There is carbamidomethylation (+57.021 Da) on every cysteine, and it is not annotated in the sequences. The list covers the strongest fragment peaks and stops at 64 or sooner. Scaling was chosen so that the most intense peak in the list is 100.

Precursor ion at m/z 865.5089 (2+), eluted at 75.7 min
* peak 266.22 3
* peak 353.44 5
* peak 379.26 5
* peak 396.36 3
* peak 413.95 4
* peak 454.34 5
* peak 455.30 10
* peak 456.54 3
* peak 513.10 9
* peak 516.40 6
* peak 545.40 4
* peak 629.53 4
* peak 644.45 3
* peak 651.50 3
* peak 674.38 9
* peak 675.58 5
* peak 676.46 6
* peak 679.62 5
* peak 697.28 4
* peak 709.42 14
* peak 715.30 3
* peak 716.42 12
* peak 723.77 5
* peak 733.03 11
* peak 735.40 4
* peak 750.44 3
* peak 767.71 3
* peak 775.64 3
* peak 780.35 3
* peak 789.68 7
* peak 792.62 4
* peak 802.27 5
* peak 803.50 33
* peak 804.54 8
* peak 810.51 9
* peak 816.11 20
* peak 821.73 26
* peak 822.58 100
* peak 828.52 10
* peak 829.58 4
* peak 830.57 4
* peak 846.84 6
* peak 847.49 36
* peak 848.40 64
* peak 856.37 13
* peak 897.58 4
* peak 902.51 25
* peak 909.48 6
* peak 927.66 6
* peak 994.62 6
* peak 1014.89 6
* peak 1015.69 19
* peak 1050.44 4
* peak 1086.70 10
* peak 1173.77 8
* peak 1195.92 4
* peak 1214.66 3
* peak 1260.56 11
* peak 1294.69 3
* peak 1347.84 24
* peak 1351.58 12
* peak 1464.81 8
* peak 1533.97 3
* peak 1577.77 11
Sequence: VPSVSSSALVSSLHLLK(+6)
P(correct): 99%
Lower-ranked matches: none found
Chemical formula: C71[13C]6H134N20O24; Error: -2.8 ppm; Intensity explained: 45%; Bond coverage: 15 of 16; Protein's organism: Mus musculus
Interpreted peaks: [(803.50, "y7"), (902.51, "y8"), (1347.84, "y13"), (816.11, "y16(2+)"), (1015.69, "y9"), (856.37, "precursor-18(2+)"), (716.42, "y6"), (1351.58, "b14"), (1577.77, "b16"), (1260.56, "y12"), (733.03, "b15(2+)"), (1086.70, "y10"), (828.52, "b9"), (810.51, "b9-18"), (674.38, "y13(2+)"), (804.54, "y7 isotope"), (1464.81, "b15"), (1173.77, "y11"), (927.66, "b10"), (909.48, "b10-18"), (516.40, "y4"), (379.26, "y3"), (829.58, "b9 isotope"), (697.28, "b8-18"), (629.53, "y5"), (1214.66, "b13"), (767.71, "y15(2+)"), (1533.97, "y15"), (715.30, "b8"), (644.45, "b7")]

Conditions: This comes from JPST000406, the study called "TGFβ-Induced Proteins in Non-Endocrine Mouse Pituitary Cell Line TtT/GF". The sample under study is from Mus musculus. Proteins were proteolysed with trypsin. Tandem mass spectra were obtained on LTQ Orbitrap. Fragments were measured at unit resolution, so match them within 0.5 m/z.